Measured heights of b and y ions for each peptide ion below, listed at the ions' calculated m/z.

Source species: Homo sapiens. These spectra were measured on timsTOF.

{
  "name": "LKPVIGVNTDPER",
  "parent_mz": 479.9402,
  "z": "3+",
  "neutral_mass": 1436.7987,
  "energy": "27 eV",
  "data": [[242.186, 643, "b2"], [304.162, 527, "y2"], [339.239, 67, "b3"], [401.214, 999, "y3"], [438.307, 288, "b4"], [516.241, 380, "y4"], [598.817, 61, "y11++"], [608.413, 319, "b6"], [617.289, 484, "y5"], [707.481, 588, "b7"], [731.332, 932, "y6"], [821.524, 319, "b8"], [830.400, 343, "y7"], [887.422, 638, "y8"], [922.572, 233, "b9"], [1000.506, 141, "y9"]]
}

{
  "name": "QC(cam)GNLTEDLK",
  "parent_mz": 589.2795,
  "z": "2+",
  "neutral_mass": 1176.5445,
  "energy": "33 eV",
  "data": [[260.197, 476, "y2"], [289.096, 339, "b2"], [346.118, 291, "b3"], [375.224, 999, "y3"], [504.266, 363, "y4"], [573.245, 262, "b5"], [605.314, 559, "y5"], [718.398, 613, "y6"], [803.335, 250, "b7"], [832.441, 351, "y7"], [889.463, 785, "y8"], [1049.493, 54, "y9"]]
}

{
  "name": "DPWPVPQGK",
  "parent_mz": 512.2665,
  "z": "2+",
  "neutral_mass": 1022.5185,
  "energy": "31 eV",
  "data": [[204.134, 528, "y2"], [213.087, 300, "b2"], [399.166, 409, "b3"], [429.246, 999, "y4"], [528.314, 393, "y5"], [625.367, 833, "y6"], [692.340, 342, "b6"], [811.446, 124, "y7"]]
}

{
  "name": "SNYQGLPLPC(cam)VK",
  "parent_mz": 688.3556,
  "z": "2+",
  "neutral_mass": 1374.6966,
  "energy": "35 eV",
  "data": [[202.082, 504, "b2"], [246.181, 658, "y2"], [365.146, 580, "b3"], [406.212, 811, "y3"], [503.265, 999, "y4"], [550.226, 179, "b5"], [663.310, 435, "b6"], [713.401, 623, "y6"], [760.362, 504, "b7"], [826.486, 709, "y7"], [883.507, 555, "y8"], [1011.566, 384, "y9"], [1174.629, 632, "y10"]]
}

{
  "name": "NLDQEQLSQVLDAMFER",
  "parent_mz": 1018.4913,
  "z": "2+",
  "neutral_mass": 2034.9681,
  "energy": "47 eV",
  "data": [[175.119, 539, "y1"], [304.162, 374, "y2"], [343.161, 733, "b3"], [451.230, 848, "y3"], [471.220, 201, "b4"], [582.270, 999, "y4"], [600.262, 446, "b5"], [653.308, 862, "y5"], [728.321, 575, "b6"], [768.334, 877, "y6"], [841.405, 345, "b7"], [881.419, 618, "y7"], [928.437, 446, "b8"], [980.487, 417, "y8"], [1056.496, 532, "b9"], [1108.546, 402, "y9"], [1155.564, 410, "b10"], [1195.578, 144, "y10"], [1268.648, 280, "b11"], [1308.662, 244, "y11"], [1383.675, 201, "b12"], [1436.720, 661, "y12"], [1565.763, 589, "y13"]]
}

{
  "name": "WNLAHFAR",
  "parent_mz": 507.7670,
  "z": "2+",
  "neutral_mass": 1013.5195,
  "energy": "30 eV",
  "data": [[301.130, 353, "b2"], [485.251, 682, "b4"], [530.283, 603, "y4"], [601.320, 999, "y5"], [714.405, 518, "y6"], [769.378, 396, "b6"], [828.448, 573, "y7"], [840.415, 353, "b7"]]
}

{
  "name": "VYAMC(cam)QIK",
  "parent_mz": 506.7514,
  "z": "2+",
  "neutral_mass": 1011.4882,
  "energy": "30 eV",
  "data": [[263.139, 564, "b2"], [388.255, 215, "y3"], [548.286, 999, "y4"], [679.327, 141, "y5"], [750.364, 313, "y6"], [913.427, 736, "y7"]]
}

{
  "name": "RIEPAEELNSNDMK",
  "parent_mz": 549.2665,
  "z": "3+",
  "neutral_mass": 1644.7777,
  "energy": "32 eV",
  "data": [[399.235, 500, "b3"], [567.325, 999, "b5"], [594.255, 790, "y5"], [696.367, 441, "b6"], [708.298, 685, "y6"], [821.382, 593, "y7"], [825.410, 871, "b7"], [950.425, 709, "y8"]]
}

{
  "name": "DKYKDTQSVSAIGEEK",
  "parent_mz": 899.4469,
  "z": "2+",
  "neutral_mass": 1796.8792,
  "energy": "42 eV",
  "data": [[407.193, 466, "b3"], [462.219, 369, "y4"], [535.287, 378, "b4"], [575.304, 456, "y5"], [646.341, 427, "y6"], [733.373, 504, "y7"], [832.441, 427, "y8"], [879.421, 301, "b7"], [919.473, 233, "y9"], [1047.532, 233, "y10"], [1263.606, 999, "y12"]]
}

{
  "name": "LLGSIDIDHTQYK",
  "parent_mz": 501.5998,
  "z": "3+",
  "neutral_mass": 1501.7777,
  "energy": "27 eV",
  "data": [[452.730, 627, "y7++"], [510.243, 472, "y8++"], [539.282, 518, "y4"], [566.785, 672, "y9++"], [610.301, 917, "y10++"], [638.812, 999, "y11++"], [676.341, 754, "y5"], [695.354, 445, "y12++"], [791.368, 590, "y6"], [904.452, 708, "y7"], [1019.479, 500, "y8"], [1132.563, 599, "y9"]]
}

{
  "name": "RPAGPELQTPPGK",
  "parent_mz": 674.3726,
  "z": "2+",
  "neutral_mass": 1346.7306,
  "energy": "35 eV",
  "data": [[301.187, 492, "y3"], [398.240, 999, "y4"], [499.287, 626, "y5"], [608.315, 48, "b6"], [721.399, 579, "b7"], [849.458, 296, "b8"], [950.505, 277, "b9"]]
}

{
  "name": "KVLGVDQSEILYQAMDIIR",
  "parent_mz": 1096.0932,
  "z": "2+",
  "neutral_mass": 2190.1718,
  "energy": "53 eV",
  "data": [[401.287, 999, "y3"], [497.345, 640, "b5"], [516.314, 326, "y4"], [647.354, 869, "y5"], [718.392, 576, "y6"], [846.450, 119, "y7"], [956.505, 337, "b9"], [1009.514, 467, "y8"], [1069.589, 500, "b10"], [1122.598, 706, "y9"], [1345.736, 456, "b12"], [1694.842, 467, "y14"]]
}

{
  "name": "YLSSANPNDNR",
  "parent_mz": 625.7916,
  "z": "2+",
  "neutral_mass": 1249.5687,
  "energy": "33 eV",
  "data": [[277.155, 305, "b2"], [289.162, 289, "y2"], [451.219, 155, "b4"], [518.232, 491, "y4"], [615.284, 999, "y5"], [636.299, 513, "b6"], [729.327, 721, "y6"], [800.365, 342, "y7"], [887.397, 823, "y8"], [974.429, 545, "y9"]]
}

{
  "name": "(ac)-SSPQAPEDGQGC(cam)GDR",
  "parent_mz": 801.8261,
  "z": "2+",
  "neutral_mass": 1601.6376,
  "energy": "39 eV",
  "data": [[442.193, 673, "b4"], [739.326, 999, "b7"], [749.299, 479, "y7"], [1039.433, 235, "b10"], [1090.422, 428, "y10"]]
}